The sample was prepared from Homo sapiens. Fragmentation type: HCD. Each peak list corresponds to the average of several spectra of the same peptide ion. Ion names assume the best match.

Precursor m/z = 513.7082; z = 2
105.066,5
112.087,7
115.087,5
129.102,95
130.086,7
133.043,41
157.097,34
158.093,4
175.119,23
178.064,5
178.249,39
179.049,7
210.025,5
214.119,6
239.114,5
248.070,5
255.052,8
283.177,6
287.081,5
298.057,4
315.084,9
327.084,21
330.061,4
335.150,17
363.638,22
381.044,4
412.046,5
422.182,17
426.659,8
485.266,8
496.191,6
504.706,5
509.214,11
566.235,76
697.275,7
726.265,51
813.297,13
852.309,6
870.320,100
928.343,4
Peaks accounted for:
870.32 y8
129.10 a2
566.24 y5
726.27 y6
133.04 immonium C(cam)
157.10 b2
175.12 y1
363.64 y6²⁺
422.18 y3
335.15 y2
813.30 y7
509.21 y4
426.66 y8-H2O²⁺
112.09 immonium R-NH3
214.12 b3
248.07 int. SC[Carbamidomethyl]
504.71 precursor-H2O²⁺
158.09 y1-NH3
Proposed peptide: GVGSC[Carbamidomethyl]GSSC[Carbamidomethyl]R
Certainty: very strong, 99%
Theoretical neutral mass: 1025.4019 Da; Intensity explained: 75%; Protein match: Keratin, type II cuticular Hb1 (KRT81, Q14533); Location: 494-503; Order not shown by the fragments: G1-V2